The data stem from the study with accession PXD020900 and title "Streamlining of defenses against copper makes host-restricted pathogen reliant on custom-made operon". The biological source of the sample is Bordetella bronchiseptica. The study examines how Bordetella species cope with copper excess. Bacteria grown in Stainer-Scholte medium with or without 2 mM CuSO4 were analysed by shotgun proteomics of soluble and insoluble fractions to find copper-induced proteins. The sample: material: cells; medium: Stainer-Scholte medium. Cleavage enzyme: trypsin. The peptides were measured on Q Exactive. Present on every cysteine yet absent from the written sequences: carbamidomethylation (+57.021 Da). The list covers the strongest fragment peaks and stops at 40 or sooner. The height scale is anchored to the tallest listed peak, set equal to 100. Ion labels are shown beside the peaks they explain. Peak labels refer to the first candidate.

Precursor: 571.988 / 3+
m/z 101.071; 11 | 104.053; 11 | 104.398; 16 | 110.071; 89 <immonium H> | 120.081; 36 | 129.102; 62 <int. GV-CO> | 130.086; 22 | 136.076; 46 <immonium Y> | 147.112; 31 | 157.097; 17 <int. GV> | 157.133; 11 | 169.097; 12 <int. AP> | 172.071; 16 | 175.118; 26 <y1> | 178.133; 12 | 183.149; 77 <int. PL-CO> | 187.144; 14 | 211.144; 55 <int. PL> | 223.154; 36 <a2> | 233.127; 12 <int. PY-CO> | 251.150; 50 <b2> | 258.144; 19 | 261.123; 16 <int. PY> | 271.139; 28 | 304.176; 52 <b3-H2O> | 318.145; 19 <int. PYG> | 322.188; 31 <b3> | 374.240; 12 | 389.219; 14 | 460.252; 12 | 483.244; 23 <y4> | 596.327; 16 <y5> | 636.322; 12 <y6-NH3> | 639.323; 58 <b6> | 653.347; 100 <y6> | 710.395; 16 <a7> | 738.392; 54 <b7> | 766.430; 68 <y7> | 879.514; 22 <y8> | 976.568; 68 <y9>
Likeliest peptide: HLAPYGVPLIGINHGR
Match confidence: very strong
Mods: none
Molecular formula: C79H124N24O19
Theoretical neutral mass: 1712.9475 Da
Explained intensity: 80%
Bonds covered: 10 of 15
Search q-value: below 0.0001
Source protein: NAD kinase (nadK, Q7WGH8)
Protein positions: 80-95
Taxon: Bordetella bronchiseptica
Neutral mass: 1712.942 Da